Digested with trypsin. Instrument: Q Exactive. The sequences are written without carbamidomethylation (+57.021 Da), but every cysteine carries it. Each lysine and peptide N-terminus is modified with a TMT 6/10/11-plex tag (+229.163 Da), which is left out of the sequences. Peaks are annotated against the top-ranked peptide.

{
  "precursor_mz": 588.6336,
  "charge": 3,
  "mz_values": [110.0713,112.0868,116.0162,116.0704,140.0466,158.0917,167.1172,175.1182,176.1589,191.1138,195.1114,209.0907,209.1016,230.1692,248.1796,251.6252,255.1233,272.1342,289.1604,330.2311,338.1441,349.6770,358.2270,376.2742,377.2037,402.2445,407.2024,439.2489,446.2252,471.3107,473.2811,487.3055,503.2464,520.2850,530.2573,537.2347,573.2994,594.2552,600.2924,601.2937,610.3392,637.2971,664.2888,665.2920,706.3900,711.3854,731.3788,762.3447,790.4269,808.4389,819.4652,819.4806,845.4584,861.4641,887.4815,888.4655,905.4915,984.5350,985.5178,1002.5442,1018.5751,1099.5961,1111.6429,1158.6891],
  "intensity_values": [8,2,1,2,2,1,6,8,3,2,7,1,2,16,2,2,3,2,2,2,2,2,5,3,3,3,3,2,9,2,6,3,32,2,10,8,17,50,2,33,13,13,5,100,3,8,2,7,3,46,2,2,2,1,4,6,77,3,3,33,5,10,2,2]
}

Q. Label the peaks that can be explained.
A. y1 (175.1182); y2 (289.1604); y3 (402.2445); y4 (473.2811); y5 (610.3392); y6 (711.3854); y7 (808.4389); y8 (905.4915); y9 (1002.5442); y10 (1099.5961); b1 (377.2037); b2 (537.2347); b3 (594.2552); b4 (665.2920); b5 (762.3447); y1-17 (158.0917); y2-17 (272.1342); y7-18 (790.4269); y8-18 (887.4815); y8-17 (888.4655); y9-18 (984.5350); y9-17 (985.5178); b3-64 (530.2573); b4-64 (601.2937); b10-18^2 (637.2971); int(PP-28) (167.1172); int(PP) (195.1114); int(HA) (209.1016); int(PTHA) (407.2024); int(PTHAI) (520.2850); Imm-H (110.0713); Imm-R-17 (112.0868); whole tag (230.1692)

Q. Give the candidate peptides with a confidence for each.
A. M(+15.99)CGAPPPPTHAINR
Estimated confidence: 99%

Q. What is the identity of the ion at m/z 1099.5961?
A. The ion y10 accounts for m/z 1099.5961: the last 10 residues (PPPPTHAINR), charge 1+.

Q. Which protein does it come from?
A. Solute carrier family 23 member 2 (NEMVEDRAFT_v1g183101, A7RXI6), residues 335 to 348.